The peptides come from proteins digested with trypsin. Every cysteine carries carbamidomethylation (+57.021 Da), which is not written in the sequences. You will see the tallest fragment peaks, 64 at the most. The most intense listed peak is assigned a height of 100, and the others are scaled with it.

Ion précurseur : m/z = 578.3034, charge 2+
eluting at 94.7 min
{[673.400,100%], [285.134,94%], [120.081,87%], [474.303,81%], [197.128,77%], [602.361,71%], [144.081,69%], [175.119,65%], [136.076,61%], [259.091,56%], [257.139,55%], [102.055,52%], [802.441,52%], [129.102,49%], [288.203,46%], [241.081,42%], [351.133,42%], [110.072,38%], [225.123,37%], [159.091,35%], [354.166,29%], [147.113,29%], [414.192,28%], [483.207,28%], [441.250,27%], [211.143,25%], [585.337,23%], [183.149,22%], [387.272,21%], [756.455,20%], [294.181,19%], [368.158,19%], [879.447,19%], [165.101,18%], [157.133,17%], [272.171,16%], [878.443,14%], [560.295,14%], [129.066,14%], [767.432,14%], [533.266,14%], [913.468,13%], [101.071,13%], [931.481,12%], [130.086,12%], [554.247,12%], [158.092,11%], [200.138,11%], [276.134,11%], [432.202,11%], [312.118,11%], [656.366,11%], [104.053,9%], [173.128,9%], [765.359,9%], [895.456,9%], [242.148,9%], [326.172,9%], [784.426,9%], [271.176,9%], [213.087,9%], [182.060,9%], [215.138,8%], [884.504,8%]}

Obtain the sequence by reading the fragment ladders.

For the precursor at m/z 578.3034 in charge state 2+, the neutral mass is 1154.592 Da.

The y series is read from the C-terminus and starts from water plus a proton (19.018):
y1 175.119: +156.101 = R
y2 288.203: +113.084 = L/I
y3 387.272: +99.069 = V
y4 474.303: +87.031 = S
y5 602.361: +128.058 = Q
y6 673.400: +71.039 = A
y7 802.441: +129.041 = E
y8 931.481: +129.040 = E
From the final y ion to the whole peptide (MH+): 224.12 = an unread stretch

Beginning at a proton (1.007), read the b ions from the N-terminus:
b 225.123: +224.116 = an unread stretch
b 354.166: +129.043 = E
b 483.207: +129.041 = E
b 554.247: +71.040 = A

Together the steps give [224.116]EEAQSVLR, with each open stretch written as its mass. L is written for L/I.

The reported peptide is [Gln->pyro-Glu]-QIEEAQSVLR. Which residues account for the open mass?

224.116 Da is [Gln->pyro-Glu]-QI, whose residues add up to 224.116.
Its calculated mass is 1154.593 Da, and the precursor gives 1154.592.

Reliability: confident, 99%
Assigned peaks: 101.071 is imm. Q; 102.055 is imm. E; 158.092 is y1-NH3; 175.119 is y1; 197.128 is a2; 225.123 is b2; 271.176 is y2-NH3; 288.203 is y2; 326.172 is a3; 354.166 is b3; 387.272 is y3; 474.303 is y4; 483.207 is b4; 554.247 is b5; 585.337 is y5-NH3; 602.361 is y5; 656.366 is y6-NH3; 673.400 is y6; 784.426 is y7-H2O; 802.441 is y7; 913.468 is y8-H2O; 931.481 is y8